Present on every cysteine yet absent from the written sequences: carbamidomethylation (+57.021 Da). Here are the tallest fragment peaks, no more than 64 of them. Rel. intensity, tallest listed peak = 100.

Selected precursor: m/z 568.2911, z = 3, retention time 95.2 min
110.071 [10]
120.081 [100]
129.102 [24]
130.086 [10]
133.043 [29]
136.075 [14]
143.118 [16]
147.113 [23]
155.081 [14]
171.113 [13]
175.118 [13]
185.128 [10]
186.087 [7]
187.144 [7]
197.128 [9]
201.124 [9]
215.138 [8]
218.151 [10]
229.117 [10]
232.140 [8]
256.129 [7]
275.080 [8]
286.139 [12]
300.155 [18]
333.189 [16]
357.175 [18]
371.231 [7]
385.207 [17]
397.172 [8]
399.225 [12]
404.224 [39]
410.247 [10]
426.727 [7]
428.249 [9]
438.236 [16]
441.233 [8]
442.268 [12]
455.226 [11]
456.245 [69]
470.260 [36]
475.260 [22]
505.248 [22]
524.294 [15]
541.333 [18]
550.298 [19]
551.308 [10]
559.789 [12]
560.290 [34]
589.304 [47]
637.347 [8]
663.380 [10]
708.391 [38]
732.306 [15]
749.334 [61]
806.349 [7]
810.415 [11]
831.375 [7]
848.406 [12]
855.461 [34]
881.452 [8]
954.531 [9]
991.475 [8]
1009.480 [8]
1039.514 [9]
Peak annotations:
175.118	y1 +R
232.140	y2 +G
333.189	y3 +T
404.224	y4 +A
475.260	y5 +A
589.304	y6 +N
749.334	y7 +C
848.406	y8 +V
441.233	b4
708.391	b7 +PVA
855.461	b8 +F
954.531	b9 +V
732.306	y7-NH3
831.375	y8-NH3
120.081	imm. F
133.043	imm. C(cam)
Best hit: LPTEPVAFVCNAATGR
Confidence: very likely, 95%
Chemical formula: C74H119N21O23S
Precursor mass error: +0.4 ppm
Intensity explained: 41%
Cleavages seen: 10 of 15
Order not fixed by the main ion series: L1-E4, P5-A7

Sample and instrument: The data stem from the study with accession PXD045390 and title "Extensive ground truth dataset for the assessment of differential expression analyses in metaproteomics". Digestion enzyme: trypsin. Peptides were fragmented with HCD and the spectra were recorded on Orbitrap Exploris 480.